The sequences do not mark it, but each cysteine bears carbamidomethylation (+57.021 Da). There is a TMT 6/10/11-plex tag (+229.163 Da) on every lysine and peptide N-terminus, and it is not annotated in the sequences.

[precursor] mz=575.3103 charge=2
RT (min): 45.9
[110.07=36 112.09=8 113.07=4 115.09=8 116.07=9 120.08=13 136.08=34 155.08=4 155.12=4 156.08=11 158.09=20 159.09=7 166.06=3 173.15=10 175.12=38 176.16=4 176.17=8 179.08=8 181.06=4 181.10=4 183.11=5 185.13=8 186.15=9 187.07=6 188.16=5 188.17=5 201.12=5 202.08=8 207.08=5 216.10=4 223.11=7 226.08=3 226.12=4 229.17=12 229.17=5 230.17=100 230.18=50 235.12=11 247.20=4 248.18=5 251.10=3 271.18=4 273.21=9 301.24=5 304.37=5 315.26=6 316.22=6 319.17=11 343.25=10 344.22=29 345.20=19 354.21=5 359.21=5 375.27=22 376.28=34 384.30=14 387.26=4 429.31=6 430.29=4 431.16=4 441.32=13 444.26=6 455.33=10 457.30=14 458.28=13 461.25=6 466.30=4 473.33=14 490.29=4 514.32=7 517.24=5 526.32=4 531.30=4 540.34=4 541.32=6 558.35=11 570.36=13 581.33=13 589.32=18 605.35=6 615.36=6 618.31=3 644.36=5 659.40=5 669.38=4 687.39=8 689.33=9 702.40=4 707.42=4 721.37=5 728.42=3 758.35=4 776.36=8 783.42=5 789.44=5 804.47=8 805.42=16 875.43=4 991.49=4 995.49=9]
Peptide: DLMLSGER, fairly confident
Molecular formula: C45[13C]4H85N12[15N]O16S
Theoretical neutral mass: 1148.6062 Da
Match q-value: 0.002
Source protein: Breast cancer type 1 susceptibility protein (BRCA1, P38398)
Order not fixed by the main ion series: G6-E7
Annotated peaks: immonium R-NH3 at 112.09, y1-NH3 at 158.09, y1 at 175.12, y4-NH3++ at 216.10, tag ion at 230.17, b1 at 345.20, a2 at 430.29, b2 at 458.28, b3 at 589.32, b4 at 702.40, b5 at 789.44, y7 at 805.42

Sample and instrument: The sample derives from Homo sapiens. Conditions of this sample: run type: fraction series; material: cells; fraction: 3. The protease used was trypsin. Data were collected with HCD fragmentation on Q Exactive HF.